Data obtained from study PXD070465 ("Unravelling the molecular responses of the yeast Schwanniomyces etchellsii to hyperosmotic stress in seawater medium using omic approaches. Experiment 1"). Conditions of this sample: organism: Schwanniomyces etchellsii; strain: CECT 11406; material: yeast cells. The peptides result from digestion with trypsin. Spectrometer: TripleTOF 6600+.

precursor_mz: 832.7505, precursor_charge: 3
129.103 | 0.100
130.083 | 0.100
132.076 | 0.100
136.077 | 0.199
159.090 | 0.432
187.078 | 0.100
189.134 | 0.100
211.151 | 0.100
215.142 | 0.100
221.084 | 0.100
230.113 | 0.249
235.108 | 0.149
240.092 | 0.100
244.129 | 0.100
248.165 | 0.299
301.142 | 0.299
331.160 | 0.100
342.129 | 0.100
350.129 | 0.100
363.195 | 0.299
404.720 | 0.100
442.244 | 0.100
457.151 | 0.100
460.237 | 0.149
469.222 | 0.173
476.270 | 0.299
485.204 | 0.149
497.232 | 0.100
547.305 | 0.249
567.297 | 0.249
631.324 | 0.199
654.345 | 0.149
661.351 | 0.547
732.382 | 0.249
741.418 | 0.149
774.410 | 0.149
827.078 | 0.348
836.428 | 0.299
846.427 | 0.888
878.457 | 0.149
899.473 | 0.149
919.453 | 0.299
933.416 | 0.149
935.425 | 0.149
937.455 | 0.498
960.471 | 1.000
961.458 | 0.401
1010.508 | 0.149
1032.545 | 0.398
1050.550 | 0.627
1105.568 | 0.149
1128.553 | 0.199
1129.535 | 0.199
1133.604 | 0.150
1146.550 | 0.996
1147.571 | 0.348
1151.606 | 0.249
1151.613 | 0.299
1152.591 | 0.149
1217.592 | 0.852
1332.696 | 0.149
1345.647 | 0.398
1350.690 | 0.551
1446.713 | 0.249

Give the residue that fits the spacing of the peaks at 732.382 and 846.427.
Here the gap is 114.045, a match for asparagine (N) with its residue mass of 114.043.

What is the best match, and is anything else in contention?
YADKSTGLTLTQAWNNANALDTK (99%)

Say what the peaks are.
960.47: y9 | 1146.55: y10 | 846.43: y8 | 1217.59: y11 | 1050.55: b10 | 1350.69: b13 | 661.35: y6 | 937.46: b9 | 159.09: imm W | 1032.55: b10-H2O | 1345.65: y12 | 827.08: p-NH3^3+ | 836.43: b8 | 919.45: b9-H2O | 248.17: y2 | 476.27: y4 | 1446.71: y13 | 230.11: TQ internal | 547.31: y5 | 567.30: b11-H2O^2+ | 732.38: y7 | 1151.61: b11 | 136.08: imm Y | 631.32: b12-H2O^2+ | 1128.55: y10-H2O | 1129.54: y10-NH3 | 1133.60: b11-H2O | 235.11: b2 | 460.24: b9-H2O^2+ | 878.46: y16-H2O^2+ | 1332.70: b13-H2O | 129.10: y1-H2O | 244.13: DK internal | 331.16: DKS internal | 350.13: b3

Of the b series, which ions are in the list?
b2, b3, b8, b9, b10, b11 and b13.